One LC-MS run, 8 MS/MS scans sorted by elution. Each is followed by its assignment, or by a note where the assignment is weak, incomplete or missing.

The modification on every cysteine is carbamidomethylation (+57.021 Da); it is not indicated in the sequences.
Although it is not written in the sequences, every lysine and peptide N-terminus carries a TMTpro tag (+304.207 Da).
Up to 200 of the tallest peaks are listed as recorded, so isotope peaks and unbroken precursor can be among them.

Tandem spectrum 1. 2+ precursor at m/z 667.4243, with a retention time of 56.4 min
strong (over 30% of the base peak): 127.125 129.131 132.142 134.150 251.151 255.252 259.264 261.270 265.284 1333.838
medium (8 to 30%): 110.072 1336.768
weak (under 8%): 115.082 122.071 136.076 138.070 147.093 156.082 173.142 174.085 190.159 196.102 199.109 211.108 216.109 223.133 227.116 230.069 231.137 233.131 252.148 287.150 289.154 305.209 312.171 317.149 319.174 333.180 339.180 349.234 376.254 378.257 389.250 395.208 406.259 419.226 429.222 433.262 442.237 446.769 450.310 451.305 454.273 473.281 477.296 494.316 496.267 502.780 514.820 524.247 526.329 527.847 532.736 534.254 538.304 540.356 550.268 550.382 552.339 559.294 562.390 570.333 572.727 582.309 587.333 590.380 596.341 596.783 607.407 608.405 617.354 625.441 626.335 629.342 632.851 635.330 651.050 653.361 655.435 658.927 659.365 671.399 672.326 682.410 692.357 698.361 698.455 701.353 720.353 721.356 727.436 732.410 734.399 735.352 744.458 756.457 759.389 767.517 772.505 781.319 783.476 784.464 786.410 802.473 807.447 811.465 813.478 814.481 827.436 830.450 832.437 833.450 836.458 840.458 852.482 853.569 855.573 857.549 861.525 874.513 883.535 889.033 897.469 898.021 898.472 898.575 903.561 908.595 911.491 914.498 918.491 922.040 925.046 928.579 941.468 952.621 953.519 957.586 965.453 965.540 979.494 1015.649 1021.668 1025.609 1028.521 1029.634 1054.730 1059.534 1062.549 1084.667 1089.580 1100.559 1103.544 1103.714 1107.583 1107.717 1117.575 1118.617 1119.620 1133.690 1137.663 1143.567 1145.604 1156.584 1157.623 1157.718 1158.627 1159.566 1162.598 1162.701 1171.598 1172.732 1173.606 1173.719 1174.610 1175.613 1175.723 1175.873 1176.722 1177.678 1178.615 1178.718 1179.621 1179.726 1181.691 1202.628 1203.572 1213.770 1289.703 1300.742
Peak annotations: 550.382: y2; 607.407: y3; 744.458: y4; 857.549: y5; 928.579: y6; 406.259: b1; 477.296: b2; 590.380: b3; 727.436: b4; 784.464: b5; 883.535: b6; 433.262: b6-H2O++; 562.390: a3; 1333.838: prec; 110.072: Imm-H; 127.125: tag reporter; 129.131: tag reporter; 132.142: tag reporter; 134.150: tag reporter; 608.405: y3 M+1
Top candidate: TALHGVK [0.90]
Monoisotopic mass: 1332.8375 Da
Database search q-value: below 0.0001

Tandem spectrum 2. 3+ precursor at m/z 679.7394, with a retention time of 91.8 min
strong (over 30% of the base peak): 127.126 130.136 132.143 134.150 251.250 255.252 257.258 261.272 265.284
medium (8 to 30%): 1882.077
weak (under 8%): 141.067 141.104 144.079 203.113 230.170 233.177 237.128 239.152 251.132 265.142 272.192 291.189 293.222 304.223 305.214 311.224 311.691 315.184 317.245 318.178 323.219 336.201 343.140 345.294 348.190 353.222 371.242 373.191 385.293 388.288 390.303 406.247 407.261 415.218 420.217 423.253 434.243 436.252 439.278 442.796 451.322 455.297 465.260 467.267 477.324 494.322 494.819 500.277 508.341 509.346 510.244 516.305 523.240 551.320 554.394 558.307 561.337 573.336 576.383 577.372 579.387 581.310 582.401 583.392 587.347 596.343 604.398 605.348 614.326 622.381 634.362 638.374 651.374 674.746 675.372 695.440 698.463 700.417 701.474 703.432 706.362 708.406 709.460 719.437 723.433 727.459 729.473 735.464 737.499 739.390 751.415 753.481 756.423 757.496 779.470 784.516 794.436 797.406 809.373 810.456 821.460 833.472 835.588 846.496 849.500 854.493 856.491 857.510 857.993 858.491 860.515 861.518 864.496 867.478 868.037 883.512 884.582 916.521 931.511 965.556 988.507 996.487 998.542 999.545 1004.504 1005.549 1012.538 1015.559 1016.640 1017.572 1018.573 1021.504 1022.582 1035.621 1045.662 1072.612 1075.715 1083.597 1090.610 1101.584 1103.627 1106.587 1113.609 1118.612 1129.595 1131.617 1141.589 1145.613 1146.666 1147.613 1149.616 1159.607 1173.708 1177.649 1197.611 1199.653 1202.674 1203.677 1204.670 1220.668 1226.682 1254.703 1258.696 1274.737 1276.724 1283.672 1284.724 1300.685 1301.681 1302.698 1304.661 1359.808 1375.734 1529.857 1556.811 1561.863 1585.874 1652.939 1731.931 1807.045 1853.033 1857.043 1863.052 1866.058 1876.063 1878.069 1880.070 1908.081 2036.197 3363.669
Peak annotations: 451.322: y1; 508.341: y2; 622.381: y3; 311.691: y3++; 735.464: y4; 864.496: y5; 965.556: y6; 1022.582: y7; 1300.685: y9; 884.582: b2; 442.796: b2++; 1173.708: b5; 587.347: b5++; 708.406: b7++; 1529.857: b8; 605.348: y3-NH3; 846.496: y5-H2O; 1005.549: y7-NH3; 1283.672: y9-NH3; 1284.724: b6-H2O; 756.423: b8-H2O++; 305.214: cleaved tag; 127.126: tag reporter; 130.136: tag reporter; 132.143: tag reporter; 134.150: tag reporter; 509.346: y2 M+1
Top candidate: KFMGTELNGK [0.90]
Monoisotopic mass: 2036.1910 Da
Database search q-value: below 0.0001
Protein match: D-3-phosphoglycerate dehydrogenase (Phgdh, G3HP75)
Protein positions: 137-146

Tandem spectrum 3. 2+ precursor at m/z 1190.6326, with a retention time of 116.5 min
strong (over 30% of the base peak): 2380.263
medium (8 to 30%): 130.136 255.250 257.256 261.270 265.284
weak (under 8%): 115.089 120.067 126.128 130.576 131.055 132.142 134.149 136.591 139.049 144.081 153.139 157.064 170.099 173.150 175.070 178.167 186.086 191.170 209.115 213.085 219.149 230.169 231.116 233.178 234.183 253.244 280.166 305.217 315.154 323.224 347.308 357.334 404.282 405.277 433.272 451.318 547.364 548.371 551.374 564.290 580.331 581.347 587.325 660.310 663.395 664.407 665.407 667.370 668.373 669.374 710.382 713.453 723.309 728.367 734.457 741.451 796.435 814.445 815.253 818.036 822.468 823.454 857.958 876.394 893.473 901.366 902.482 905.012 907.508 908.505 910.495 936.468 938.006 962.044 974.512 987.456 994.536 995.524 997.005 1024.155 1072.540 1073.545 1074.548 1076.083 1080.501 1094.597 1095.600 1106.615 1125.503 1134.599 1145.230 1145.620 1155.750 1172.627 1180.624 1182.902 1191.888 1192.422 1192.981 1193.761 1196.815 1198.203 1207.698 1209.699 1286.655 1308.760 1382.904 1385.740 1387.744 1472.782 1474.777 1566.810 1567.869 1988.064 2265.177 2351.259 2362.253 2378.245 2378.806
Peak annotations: 451.318: y1; 548.371: y2; 663.395: y3; 908.505: y6; 995.524: y7; 1094.597: y8; 1207.698: y9; 1566.810: y13; 974.512: y16++; 433.272: b1; 580.331: b2; 667.370: b3; 814.445: b4; 1072.540: b7; 1286.655: b9; 1385.740: b10; 1472.782: b11; 796.435: b4-H2O; 405.277: a1; 2380.263: prec; 305.217: cleaved tag; 126.128: tag reporter; 130.136: tag reporter; 132.142: tag reporter; 134.149: tag reporter; 668.373: b3 M+1; 669.374: b3 M+2; 1095.600: y8 M+1
Top candidate: QFSFSGNTLVSSSADPK [0.60]

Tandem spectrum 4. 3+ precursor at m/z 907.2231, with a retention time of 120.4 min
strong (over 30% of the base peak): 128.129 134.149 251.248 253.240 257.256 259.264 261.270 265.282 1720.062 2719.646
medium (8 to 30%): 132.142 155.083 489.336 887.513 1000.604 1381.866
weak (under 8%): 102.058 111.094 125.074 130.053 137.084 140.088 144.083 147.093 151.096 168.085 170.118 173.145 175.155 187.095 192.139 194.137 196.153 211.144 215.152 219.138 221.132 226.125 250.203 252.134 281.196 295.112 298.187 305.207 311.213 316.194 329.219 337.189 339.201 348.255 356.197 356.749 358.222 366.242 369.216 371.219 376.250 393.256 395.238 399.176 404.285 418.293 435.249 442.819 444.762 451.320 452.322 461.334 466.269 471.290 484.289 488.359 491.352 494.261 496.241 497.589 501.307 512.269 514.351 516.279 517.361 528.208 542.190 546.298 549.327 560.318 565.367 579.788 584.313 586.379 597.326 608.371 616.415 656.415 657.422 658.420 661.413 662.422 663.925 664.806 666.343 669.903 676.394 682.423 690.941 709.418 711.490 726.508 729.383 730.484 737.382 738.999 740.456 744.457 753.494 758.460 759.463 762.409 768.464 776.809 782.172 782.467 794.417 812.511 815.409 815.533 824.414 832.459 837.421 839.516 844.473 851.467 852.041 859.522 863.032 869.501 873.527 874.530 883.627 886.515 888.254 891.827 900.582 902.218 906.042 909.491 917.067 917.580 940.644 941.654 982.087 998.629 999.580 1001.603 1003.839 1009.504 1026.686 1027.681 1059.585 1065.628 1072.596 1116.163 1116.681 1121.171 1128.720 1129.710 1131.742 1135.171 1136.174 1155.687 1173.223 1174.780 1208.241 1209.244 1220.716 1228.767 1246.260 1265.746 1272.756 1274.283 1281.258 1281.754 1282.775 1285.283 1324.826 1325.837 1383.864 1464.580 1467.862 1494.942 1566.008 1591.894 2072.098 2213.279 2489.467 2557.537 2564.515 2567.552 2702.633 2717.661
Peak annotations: 451.320: y1; 883.627: y2; 940.644: y3; 1027.681: y4; 1128.720: y5; 1324.826: y7; 1381.866: y8; 1494.942: y9; 1566.008: y10; 1720.062: y12; 917.067: y13++; 1116.163: y17++; 376.250: b1; 489.336: b2; 586.379: b3; 657.422: b4; 758.460: b5; 887.513: b6; 1000.604: b7; 1135.171: b18++; 682.423: y8-H2O++; 2213.279: y17-H2O; 740.456: b5-H2O; 869.501: b6-H2O; 348.255: a1; 461.334: a2; 859.522: a6; 2719.646: prec; 339.201: internal IPGA; 512.269: internal PATEI; 874.530: internal PVTSGK; 128.129: tag reporter; 132.142: tag reporter; 134.149: tag reporter; 452.322: y1 M+1; 658.420: b4 M+1; 759.463: b5 M+1; 941.654: y3 M+1; 1001.603: b7 M+1; 1325.837: y7 M+1
Top candidate: ALPATEIPGALGPVTSGKK [0.99]
Monoisotopic mass: 2718.6465 Da
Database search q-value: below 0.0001
Protein match: Ribosomal L1 domain-containing protein 1 (Rsl1d1, G3GWL7)
Protein positions: 388-406

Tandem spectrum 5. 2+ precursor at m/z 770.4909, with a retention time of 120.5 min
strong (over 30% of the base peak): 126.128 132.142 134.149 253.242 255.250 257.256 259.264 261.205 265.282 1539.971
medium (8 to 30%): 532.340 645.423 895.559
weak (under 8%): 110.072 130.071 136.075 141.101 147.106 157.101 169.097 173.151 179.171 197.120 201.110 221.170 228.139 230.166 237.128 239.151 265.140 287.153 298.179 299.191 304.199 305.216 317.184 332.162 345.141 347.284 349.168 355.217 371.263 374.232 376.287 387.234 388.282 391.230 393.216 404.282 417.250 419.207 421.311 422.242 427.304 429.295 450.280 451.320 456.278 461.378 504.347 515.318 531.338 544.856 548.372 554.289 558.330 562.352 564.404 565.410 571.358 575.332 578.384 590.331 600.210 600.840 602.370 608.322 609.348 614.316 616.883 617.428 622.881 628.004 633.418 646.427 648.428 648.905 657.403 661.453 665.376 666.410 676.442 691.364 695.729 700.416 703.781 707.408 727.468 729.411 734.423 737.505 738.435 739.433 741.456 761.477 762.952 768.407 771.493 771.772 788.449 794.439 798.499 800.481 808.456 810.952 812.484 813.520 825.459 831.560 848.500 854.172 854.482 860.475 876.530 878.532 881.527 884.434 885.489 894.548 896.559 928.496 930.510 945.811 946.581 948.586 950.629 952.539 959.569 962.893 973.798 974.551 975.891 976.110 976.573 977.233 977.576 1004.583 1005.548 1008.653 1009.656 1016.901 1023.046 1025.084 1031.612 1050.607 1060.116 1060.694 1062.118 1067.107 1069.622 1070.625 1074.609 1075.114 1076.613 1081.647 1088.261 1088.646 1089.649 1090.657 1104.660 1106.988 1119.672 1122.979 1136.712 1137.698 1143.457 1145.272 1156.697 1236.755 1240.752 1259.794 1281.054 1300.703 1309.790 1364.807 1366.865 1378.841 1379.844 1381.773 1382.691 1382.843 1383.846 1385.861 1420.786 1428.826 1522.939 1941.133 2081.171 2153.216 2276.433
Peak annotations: 451.320: y1; 564.404: y2; 727.468: y3; 798.499: y4; 895.559: y5; 1008.653: y6; 1136.712: y7; 404.282: b1; 532.340: b2; 645.423: b3; 813.520: b5; 976.573: b6; 878.532: y5-NH3; 1119.672: y7-NH3; 515.318: b2-NH3; 959.569: b6-NH3; 376.287: a1; 504.347: a2; 617.428: a3; 948.586: a6; 761.477: prec-H2O++; 1539.971: prec; 136.075: Imm-Y; 305.216: cleaved tag; 126.128: tag reporter; 132.142: tag reporter; 134.149: tag reporter; 565.410: y2 M+1; 646.427: b3 M+1; 896.559: y5 M+1; 977.576: b6 M+1; 1009.656: y6 M+1
Top candidate: VQLPAYLK [0.90]
Monoisotopic mass: 1538.9681 Da
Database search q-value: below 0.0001
Protein match: CDGSH iron-sulfur domain-containing protein 2 (Cisd2, A0A3L7IDG1)
Protein positions: 12-19

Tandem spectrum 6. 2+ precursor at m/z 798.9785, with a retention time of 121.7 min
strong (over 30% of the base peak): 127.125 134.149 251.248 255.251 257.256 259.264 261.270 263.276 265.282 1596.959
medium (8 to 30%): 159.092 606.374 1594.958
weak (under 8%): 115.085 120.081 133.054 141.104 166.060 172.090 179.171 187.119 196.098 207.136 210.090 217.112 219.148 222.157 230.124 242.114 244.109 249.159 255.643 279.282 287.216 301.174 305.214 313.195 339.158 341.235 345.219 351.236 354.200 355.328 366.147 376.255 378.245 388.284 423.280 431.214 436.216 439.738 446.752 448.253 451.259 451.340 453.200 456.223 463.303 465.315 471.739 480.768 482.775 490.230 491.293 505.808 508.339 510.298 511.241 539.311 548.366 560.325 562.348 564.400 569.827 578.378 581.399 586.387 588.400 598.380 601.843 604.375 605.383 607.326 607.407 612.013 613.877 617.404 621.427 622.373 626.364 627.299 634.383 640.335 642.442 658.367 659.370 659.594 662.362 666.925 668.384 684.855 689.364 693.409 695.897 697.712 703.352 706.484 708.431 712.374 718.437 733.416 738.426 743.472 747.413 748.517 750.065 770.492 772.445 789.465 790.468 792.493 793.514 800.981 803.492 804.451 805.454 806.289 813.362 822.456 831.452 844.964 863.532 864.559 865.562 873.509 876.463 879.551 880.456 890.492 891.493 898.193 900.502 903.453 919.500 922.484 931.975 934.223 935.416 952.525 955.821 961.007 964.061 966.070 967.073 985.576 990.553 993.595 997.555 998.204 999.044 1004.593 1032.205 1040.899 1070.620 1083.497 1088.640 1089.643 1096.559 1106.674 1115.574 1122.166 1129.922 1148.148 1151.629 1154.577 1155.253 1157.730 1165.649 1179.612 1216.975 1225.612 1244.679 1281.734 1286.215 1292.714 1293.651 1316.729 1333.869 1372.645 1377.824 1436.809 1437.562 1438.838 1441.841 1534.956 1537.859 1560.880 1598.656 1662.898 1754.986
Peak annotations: 508.339: y2; 607.407: y3; 706.484: y4; 793.514: y5; 864.559: y6; 993.595: y7; 1106.674: y8; 491.293: b1; 604.375: b2; 733.416: b3; 804.451: b4; 891.493: b5; 990.553: b6; 463.303: a1; 1596.959: prec; 159.092: Imm-W; 305.214: cleaved tag; 127.125: tag reporter; 134.149: tag reporter; 605.383: b2 M+1; 805.454: b4 M+1; 865.562: y6 M+1
Top candidate: WLEASVVGK [0.90]
Monoisotopic mass: 1595.9532 Da
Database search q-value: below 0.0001
Protein match: Thrombospondin-3 (Thbs3, G3HC49)
Protein positions: 84-92

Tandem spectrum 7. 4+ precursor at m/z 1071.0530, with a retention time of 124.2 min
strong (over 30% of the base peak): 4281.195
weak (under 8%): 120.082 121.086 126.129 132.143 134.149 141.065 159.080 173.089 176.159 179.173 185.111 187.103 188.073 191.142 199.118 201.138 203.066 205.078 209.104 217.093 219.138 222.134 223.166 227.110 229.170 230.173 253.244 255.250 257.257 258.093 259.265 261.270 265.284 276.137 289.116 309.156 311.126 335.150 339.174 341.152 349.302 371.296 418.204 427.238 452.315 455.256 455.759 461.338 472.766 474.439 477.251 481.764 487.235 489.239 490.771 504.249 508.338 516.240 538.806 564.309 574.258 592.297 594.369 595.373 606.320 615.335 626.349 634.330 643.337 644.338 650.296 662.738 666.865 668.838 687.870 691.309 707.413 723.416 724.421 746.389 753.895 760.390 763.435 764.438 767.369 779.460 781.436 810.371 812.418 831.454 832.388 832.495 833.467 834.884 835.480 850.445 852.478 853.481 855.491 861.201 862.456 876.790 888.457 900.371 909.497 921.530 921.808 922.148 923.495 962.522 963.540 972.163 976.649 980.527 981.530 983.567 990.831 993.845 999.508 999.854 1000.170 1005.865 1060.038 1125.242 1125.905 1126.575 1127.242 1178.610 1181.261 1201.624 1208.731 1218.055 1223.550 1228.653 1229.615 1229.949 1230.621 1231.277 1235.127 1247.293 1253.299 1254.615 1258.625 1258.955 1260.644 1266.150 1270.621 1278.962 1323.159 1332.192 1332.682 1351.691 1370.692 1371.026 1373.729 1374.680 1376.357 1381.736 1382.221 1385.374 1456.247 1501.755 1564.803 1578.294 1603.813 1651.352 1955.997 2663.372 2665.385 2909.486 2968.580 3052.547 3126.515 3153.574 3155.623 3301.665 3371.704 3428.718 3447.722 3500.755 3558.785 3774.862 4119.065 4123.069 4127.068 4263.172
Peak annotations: 508.338: y2; 595.373: y3; 724.421: y4; 781.436: y5; 852.478: y6; 909.497: y7; 455.256: y7++; 980.527: y8; 490.771: y8++; 564.309: y9++; 1228.653: y10; 643.337: y11++; 760.390: y13++; 833.467: b5; 538.806: b7++; 831.454: b13++; 2663.372: b24; 1332.192: b24++; 888.457: b24+++; 1381.736: b25++; 2909.486: b26; 999.508: b27+++; 3301.665: b30; 1651.352: b30++; 3500.755: b33; 1229.615: b35+++; 1258.625: b36+++; 763.435: y5-H2O; 962.522: y8-H2O; 481.764: y8-H2O++; 606.320: y10-NH3++; 634.330: y11-H2O++; 1501.755: y13-H2O; 1060.038: y19-NH3++; 1955.997: b17-H2O; 1266.150: b23-NH3++; 1323.159: b24-H2O++; 4281.195: prec; 120.082: Imm-F; 126.129: tag reporter; 132.143: tag reporter; 134.149: tag reporter; 121.086: Imm-F M+1; 455.759: y7++ M+1; 764.438: y5-H2O M+1; 853.481: y6 M+1; 981.530: y8 M+1; 1229.949: b35+++ M+1; 1258.955: b36+++ M+1
Top candidate: NVLSDSRPASSSRPGASTATTISDVFSGTFAGAGESGK [0.60]

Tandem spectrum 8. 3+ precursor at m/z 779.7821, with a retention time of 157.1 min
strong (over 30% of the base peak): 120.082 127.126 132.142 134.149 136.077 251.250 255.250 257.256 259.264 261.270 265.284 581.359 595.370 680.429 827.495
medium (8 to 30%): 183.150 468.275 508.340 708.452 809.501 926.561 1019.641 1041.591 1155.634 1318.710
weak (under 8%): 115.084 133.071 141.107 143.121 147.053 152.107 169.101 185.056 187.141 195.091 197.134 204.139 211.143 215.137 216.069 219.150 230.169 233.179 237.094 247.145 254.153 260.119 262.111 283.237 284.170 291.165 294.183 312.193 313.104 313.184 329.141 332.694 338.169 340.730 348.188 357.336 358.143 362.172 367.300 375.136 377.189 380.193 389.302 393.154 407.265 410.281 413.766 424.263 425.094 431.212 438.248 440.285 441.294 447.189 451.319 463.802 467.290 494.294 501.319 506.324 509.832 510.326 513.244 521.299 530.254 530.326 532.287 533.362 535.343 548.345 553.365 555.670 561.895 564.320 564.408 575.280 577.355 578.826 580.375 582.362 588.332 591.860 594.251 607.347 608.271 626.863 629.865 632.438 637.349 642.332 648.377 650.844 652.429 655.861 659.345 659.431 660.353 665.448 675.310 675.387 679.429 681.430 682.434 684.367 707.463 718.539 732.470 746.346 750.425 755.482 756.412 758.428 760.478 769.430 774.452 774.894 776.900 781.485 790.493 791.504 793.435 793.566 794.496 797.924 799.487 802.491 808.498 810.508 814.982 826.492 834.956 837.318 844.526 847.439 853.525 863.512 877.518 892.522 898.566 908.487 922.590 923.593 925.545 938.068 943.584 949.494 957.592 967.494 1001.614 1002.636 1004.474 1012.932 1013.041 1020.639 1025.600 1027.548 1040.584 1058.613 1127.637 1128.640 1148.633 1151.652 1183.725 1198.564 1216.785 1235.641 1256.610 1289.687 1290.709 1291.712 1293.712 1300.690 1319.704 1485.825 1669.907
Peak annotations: 451.319: y1; 508.340: y2; 595.370: y3; 708.452: y4; 809.501: y5; 922.590: y6; 1019.641: y7; 510.326: y7++; 591.860: y8++; 468.275: b1; 581.359: b2; 680.429: b3; 827.495: b4; 926.561: b5; 1041.591: b6; 1155.634: b7; 1318.710: b8; 577.355: y3-H2O; 791.504: y5-H2O; 501.319: y7-H2O++; 1300.690: b8-H2O; 440.285: a1; 553.365: a2; 652.429: a3; 898.566: a5; 1127.637: a7; 1290.709: a8; 183.150: internal PL-CO; 211.143: internal PL; 215.137: internal LT; 219.150: internal VF-CO; 247.145: internal VF; 294.183: internal PLT-H2O; 312.193: internal PLT; 362.172: internal FVD; 120.082: Imm-F; 136.077: Imm-Y; 127.126: tag reporter; 132.142: tag reporter; 134.149: tag reporter; 582.362: b2 M+1; 681.430: b3 M+1; 682.434: b3 M+2; 810.508: y5 M+1; 923.593: y6 M+1; 1020.639: y7 M+1; 1128.640: a7 M+1; 1291.712: a8 M+1; 1319.704: b8 M+1
Top candidate: YIVFVDNYPLTISGK [0.99]
Monoisotopic mass: 2336.3277 Da
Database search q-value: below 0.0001

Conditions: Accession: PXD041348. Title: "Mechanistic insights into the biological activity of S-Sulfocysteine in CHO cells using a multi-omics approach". The sample was obtained from Cricetulus griseus. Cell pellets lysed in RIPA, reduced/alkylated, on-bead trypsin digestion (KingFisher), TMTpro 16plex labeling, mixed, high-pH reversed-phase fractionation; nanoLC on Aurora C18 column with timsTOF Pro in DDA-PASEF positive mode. Conditions of this sample: run type: fraction series; strain: CHO-K1 GS; material: cells; extract: tryptic peptides, high pH reversed-phase fraction; fraction: fraction 4. Cleaved with trypsin. The data come from timsTOF Pro.